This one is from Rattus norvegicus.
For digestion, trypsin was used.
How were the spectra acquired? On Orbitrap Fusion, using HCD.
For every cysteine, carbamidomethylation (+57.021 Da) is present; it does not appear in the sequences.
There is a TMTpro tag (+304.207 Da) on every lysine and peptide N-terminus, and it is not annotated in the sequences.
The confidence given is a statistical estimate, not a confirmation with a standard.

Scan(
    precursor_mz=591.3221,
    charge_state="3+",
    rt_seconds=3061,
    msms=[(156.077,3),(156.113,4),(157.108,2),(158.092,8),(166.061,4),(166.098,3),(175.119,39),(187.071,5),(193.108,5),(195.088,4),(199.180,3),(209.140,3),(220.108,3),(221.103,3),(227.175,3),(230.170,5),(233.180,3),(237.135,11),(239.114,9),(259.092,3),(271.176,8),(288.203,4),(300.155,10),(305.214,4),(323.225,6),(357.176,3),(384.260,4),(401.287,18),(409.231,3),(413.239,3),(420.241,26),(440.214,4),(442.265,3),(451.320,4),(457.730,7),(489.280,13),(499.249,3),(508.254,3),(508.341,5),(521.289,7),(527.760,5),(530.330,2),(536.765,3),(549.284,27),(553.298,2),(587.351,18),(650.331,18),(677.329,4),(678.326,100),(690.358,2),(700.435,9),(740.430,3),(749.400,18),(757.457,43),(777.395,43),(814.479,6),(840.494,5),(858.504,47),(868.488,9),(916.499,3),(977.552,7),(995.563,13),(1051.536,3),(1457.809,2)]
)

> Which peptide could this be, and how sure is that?
DEEVHTGLGELLR
Certainty: 0.99

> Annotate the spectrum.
{"175.119": "y1", "288.203": "y2", "401.287": "y3", "530.330": "y4", "587.351": "y5", "700.435": "y6", "757.457": "y7", "858.504": "y8", "995.563": "y9", "420.241": "b1", "549.284": "b2", "678.326": "b3", "777.395": "b4", "457.730": "b5^2+", "508.254": "b6^2+", "536.765": "b7^2+", "157.108": "y1-18", "158.092": "y1-17", "271.176": "y2-17", "384.260": "y3-17", "740.430": "y7-17", "840.494": "y8-18", "977.552": "y9-18", "489.280": "y9-18^2+", "499.249": "b6-18^2+", "527.760": "b7-18^2+", "677.329": "b10-18^2+", "521.289": "a2", "650.331": "a3", "749.400": "a4", "187.071": "internal GE", "199.180": "internal LL-28", "209.140": "internal VH-28", "221.103": "internal HT-18", "227.175": "internal LL", "237.135": "internal VH", "239.114": "internal HT", "259.092": "internal EE", "300.155": "internal LGE", "357.176": "internal GLGE", "413.239": "internal LGEL", "305.214": "intact tag"}

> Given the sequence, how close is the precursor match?
The expected m/z is 591.3218, making the error +0.5 ppm.

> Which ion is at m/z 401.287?
m/z 401.287 corresponds to y3, i.e. the last 3 residues (LLR), charge 1+.